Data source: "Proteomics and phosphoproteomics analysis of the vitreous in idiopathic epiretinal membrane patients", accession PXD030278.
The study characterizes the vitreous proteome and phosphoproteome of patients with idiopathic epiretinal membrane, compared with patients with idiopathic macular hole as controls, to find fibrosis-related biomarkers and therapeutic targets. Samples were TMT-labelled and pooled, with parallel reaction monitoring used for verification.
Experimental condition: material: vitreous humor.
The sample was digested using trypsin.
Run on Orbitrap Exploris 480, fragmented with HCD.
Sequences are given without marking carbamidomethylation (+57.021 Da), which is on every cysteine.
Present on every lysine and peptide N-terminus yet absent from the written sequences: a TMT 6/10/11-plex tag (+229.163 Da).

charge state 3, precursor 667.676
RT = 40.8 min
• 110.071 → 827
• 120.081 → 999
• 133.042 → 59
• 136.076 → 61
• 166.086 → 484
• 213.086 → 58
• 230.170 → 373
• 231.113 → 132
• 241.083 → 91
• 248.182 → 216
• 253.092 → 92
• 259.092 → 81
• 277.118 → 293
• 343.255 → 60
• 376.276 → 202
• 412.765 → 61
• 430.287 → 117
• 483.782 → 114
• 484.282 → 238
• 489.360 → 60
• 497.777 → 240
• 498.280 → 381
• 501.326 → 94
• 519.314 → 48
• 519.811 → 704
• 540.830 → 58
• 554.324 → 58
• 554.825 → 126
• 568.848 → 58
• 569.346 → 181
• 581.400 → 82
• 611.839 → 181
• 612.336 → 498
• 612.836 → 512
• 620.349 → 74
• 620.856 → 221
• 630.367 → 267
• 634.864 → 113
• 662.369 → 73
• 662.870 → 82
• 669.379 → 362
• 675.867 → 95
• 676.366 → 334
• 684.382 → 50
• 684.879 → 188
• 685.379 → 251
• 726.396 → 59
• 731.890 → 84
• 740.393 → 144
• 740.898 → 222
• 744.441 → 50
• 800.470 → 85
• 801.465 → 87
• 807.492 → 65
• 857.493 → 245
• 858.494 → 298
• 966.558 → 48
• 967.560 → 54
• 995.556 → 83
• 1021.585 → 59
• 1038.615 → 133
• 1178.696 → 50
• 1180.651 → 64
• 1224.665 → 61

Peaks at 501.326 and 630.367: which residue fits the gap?
Gap 129.041: glutamate (E), residue mass 129.043.

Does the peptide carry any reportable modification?
No modifications to list.

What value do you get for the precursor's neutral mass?
With 1.00728 as the proton mass, (m/z − 1.00728) × 3 = 2000.006 Da.

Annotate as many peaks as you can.
110.071 → imm. H
120.081 → imm. F
166.086 → y1
230.170 → whole tag
277.118 → y2-H2O
430.287 → b2
497.777 → b8++
501.326 → b3
554.324 → b9++
611.839 → b10++
630.367 → b4
675.867 → b11++
800.470 → b6
857.493 → b7

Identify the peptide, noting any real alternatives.
- SLAELGGHLDQQVEEF (0.98)

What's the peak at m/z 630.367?
That's b4 at m/z 630.367, in other words the first 4 residues (SLAE), charge 1+.